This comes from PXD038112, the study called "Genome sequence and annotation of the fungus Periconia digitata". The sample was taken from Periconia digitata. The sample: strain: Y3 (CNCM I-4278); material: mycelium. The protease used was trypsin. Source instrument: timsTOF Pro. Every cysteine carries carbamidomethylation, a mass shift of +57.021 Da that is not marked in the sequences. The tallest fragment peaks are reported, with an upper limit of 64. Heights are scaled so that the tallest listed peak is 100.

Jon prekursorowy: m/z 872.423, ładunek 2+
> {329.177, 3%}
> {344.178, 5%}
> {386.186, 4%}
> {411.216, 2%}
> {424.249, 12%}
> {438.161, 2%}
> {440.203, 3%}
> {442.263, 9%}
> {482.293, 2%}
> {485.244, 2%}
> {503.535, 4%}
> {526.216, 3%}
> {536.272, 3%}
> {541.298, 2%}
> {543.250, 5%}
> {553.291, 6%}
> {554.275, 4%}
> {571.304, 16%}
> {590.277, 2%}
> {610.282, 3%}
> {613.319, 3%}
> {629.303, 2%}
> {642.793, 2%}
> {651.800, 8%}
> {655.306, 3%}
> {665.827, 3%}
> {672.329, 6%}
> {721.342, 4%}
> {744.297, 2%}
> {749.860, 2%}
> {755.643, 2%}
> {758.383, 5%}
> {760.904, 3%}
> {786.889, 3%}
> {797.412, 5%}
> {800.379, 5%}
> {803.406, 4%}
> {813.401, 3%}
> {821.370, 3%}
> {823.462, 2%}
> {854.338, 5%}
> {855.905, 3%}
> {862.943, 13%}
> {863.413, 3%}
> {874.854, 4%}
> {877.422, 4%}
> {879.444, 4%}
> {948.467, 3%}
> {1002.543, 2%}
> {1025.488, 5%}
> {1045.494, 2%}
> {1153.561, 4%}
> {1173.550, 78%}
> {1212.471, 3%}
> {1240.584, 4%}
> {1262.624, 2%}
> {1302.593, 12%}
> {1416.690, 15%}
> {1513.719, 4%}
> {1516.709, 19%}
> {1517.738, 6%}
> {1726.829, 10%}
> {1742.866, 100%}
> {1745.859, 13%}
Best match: NLTLEPEFQNFTYK [secure]
Formula: C81H118N18O25
Calculated monoisotopic mass: 1742.8516 Da
Matched intensity: 44%
Bonds covered: 7 of 13
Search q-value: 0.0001
From protein: Aminopeptidase (PDIGIT_LOCUS14916, A0A9W4USV9)
Labelled peaks:
> {329.177, 3%} b3
> {344.178, 5%} internal-TLE
> {386.186, 4%} none
> {411.216, 2%} y3
> {424.249, 12%} b4-H2O
> {438.161, 2%} none
> {440.203, 3%} none
> {442.263, 9%} b4
> {482.293, 2%} none
> {485.244, 2%} none
> {503.535, 4%} none
> {526.216, 3%} none
> {536.272, 3%} none
> {541.298, 2%} none
> {543.250, 5%} none
> {553.291, 6%} b5-H2O
> {554.275, 4%} b5-NH3
> {571.304, 16%} b5
> {590.277, 2%} none
> {610.282, 3%} none
> {613.319, 3%} none
> {629.303, 2%} none
> {642.793, 2%} y10-H2O(2+)
> {651.800, 8%} y10(2+)
> {655.306, 3%} y5-NH3
> {665.827, 3%} none
> {672.329, 6%} y5
> {721.342, 4%} none
> {744.297, 2%} none
> {749.860, 2%} y12-H2O(2+)
> {755.643, 2%} none
> {758.383, 5%} none
> {760.904, 3%} none
> {786.889, 3%} none
> {797.412, 5%} none
> {800.379, 5%} y6
> {803.406, 4%} none
> {813.401, 3%} none
> {821.370, 3%} none
> {823.462, 2%} none
> {854.338, 5%} none
> {855.905, 3%} none
> {862.943, 13%} none
> {863.413, 3%} p-H2O(2+)
> {874.854, 4%} none
> {877.422, 4%} none
> {879.444, 4%} none
> {948.467, 3%} none
> {1002.543, 2%} none
> {1025.488, 5%} none
> {1045.494, 2%} none
> {1153.561, 4%} none
> {1173.550, 78%} y9
> {1212.471, 3%} none
> {1240.584, 4%} none
> {1262.624, 2%} none
> {1302.593, 12%} y10
> {1416.690, 15%} b12-H2O
> {1513.719, 4%} none
> {1516.709, 19%} y12
> {1517.738, 6%} none
> {1726.829, 10%} none
> {1742.866, 100%} none
> {1745.859, 13%} none